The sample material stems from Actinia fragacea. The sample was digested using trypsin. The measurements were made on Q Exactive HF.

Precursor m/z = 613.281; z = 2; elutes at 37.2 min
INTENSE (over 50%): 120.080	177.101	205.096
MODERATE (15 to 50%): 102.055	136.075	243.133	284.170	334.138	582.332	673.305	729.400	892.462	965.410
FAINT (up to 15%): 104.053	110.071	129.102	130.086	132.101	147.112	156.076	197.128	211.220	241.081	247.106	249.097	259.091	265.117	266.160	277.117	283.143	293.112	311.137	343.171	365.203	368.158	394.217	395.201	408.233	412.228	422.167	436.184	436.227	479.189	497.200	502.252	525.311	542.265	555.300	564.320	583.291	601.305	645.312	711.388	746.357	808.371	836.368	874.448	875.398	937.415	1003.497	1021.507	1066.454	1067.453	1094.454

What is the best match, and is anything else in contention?
RADQAMYEEL, 99%

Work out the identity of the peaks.
102.055 -> imm E, 104.053 -> imm M, 132.101 -> y1, 136.075 -> imm Y, 243.133 -> y2-H2O, 343.171 -> b3, 542.265 -> b5, 645.312 -> a6, 673.305 -> b6, 808.371 -> a7, 836.368 -> b7, 937.415 -> a8, 965.410 -> b8, 1066.454 -> a9, 1067.453 -> a9 13C, 1094.454 -> b9

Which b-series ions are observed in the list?
b3, b5, b6, b7, b8 and b9.

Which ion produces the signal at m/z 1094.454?
That's b9 at m/z 1094.454, in other words the first 9 residues (RADQAMYEE), charge 1+.

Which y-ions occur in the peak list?
y1.

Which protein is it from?
DELTA-actitoxin-Afr1c (A0A515MEN7), residues 127 to 136.